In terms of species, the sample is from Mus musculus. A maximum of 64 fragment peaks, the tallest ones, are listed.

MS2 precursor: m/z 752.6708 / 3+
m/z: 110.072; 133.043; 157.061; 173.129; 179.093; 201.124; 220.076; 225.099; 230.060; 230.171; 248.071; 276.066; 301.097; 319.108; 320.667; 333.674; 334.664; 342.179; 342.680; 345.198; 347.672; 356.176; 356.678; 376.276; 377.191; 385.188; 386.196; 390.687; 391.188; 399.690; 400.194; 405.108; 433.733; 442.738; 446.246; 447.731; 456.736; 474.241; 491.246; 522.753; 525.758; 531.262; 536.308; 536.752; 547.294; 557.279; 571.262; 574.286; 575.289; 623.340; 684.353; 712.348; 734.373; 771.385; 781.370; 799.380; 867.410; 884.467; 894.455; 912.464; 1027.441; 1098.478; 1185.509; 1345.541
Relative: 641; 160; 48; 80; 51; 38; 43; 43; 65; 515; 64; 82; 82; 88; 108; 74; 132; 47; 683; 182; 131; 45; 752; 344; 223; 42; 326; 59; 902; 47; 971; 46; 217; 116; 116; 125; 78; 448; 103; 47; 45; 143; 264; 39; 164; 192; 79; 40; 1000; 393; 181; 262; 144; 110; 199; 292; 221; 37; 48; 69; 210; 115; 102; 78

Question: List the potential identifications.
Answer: [+229.1629]-NETHSIC[+57.0215]SAC[+57.0215]DESC[+57.0215]K[+229.1629] [90%]

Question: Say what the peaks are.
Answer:
376.276,y1
536.308,y2
623.340,y3
867.410,y5
1027.441,y6
1098.478,y7
1185.509,y8
1345.541,y9
734.373,y4-H2O
557.279,b3-NH3
347.672,b4-NH3^2
781.370,b5-NH3
391.188,b5-NH3^2
894.455,b6-NH3
447.731,b6-NH3^2
571.262,b8-NH3^2
301.097,internal-C[+57.0215]SA-H2O
319.108,internal-C[+57.0215]SA
405.108,internal-C[+57.0215]DE
110.072,immonium H
133.043,immonium C(cam)
230.171,intact tag

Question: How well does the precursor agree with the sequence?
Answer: The calculated m/z is 752.6747, so the error is -5.2 ppm.

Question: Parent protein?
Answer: Protein disulfide isomerase Creld2 (Creld2, Q9CYA0), residues 188 to 202.

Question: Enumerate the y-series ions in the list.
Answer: y1, y2, y3, y5, y6, y7, y8 and y9.